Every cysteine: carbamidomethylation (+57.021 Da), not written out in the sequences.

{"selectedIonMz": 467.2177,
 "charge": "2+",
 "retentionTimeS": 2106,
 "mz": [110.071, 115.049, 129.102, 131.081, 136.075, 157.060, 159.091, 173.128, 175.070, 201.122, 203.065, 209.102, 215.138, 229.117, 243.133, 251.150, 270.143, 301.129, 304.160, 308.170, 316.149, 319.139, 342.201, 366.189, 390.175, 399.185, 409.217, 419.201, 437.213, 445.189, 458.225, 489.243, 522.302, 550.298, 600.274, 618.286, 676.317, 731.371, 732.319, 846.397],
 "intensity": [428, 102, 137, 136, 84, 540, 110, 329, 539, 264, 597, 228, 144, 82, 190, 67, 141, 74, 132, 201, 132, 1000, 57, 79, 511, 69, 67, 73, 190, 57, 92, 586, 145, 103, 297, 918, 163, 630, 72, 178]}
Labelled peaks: 319.14 y2, 390.18 y3, 489.24 y4, 618.29 y5, 731.37 y6, 366.19 y6++, 846.40 y7, 203.07 b2, 316.15 b3, 445.19 b4, 301.13 y2-H2O, 600.27 y5-H2O, 175.07 a2, 201.12 internal-DL-CO, 209.10 internal-AH, 215.14 internal-LE-CO, 229.12 internal-DL, 243.13 internal-LE, 308.17 internal-VAH, 342.20 internal-LEV, 437.21 internal-EVAH, 110.07 imm H, 136.08 imm Y
Likeliest peptide: SDLEVAHY
Match confidence: 0.98
Other candidates: none close
Mods: none; Precursor mass error: -3.3 ppm; Cleavages seen: 6 of 7; Source protein: Complement component C8 beta chain (C8B, P07358); Position in protein: 297-304; Organism: Homo sapiens

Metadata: The sample analysed here came from Homo sapiens. The peptide ions were fragmented by HCD.